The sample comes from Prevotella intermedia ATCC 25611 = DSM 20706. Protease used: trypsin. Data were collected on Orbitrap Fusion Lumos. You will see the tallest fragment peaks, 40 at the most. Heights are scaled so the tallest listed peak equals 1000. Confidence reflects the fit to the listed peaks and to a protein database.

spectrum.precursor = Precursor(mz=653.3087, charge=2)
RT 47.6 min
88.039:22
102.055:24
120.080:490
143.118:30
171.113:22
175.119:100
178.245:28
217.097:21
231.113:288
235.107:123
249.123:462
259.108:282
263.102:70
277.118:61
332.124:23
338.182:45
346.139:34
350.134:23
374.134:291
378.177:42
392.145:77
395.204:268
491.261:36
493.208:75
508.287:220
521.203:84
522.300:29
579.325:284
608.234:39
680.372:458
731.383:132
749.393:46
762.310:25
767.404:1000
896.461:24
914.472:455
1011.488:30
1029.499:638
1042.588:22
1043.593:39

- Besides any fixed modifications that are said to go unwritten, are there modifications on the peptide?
  No, nothing to report.

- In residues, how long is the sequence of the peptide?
  Peptide length = 11 residues.

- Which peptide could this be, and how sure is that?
  EFDFSTALGYR (confidence 0.99)

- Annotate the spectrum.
  175.119 y1
338.182 y2
395.204 y3
508.287 y4
579.325 y5
680.372 y6
767.404 y7
914.472 y8
1029.499 y9
277.118 b2
392.145 b3
378.177 y3-NH3
491.261 y4-NH3
749.393 y7-H2O
896.461 y8-H2O
1011.488 y9-H2O
259.108 b2-H2O
374.134 b3-H2O
521.203 b4-H2O
608.234 b5-H2O
102.055 a1
249.123 a2
143.118 internal LG-CO
171.113 internal LG
217.097 internal FS-H2O
235.107 internal FS
263.102 internal FD
332.124 internal DFS-H2O
350.134 internal DFS
88.039 imm(D)
120.080 imm(F)